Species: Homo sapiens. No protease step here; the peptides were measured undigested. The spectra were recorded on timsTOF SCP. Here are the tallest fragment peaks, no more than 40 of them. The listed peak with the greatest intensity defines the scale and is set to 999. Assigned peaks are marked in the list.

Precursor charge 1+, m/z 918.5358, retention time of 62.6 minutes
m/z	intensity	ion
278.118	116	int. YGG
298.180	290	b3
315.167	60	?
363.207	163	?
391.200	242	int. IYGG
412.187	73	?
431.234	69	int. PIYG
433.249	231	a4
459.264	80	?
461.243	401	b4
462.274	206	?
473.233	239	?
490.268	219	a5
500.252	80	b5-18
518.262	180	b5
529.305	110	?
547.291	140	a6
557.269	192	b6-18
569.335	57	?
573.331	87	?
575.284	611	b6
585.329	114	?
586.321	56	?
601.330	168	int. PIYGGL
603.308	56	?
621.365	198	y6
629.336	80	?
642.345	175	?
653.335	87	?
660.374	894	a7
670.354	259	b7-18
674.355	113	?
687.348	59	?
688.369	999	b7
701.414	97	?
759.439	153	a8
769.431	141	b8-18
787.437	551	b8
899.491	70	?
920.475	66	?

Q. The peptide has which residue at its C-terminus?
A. L/I, that is, leucine or isoleucine.

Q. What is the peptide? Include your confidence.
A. SPIYGGLVL (0.99)

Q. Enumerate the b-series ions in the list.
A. b3, b4, b5, b6, b7 and b8.

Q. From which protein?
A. NADH-ubiquinone oxidoreductase chain 6 (MT-ND6, P03923), residues 24 to 32.

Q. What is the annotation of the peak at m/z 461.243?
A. The ion at m/z 461.243 is b4, corresponding to the first 4 residues (SPIY), charge 1+.

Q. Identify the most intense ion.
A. The ion b7 accounts for m/z 688.369: the first 7 residues (SPIYGGL), charge 1+.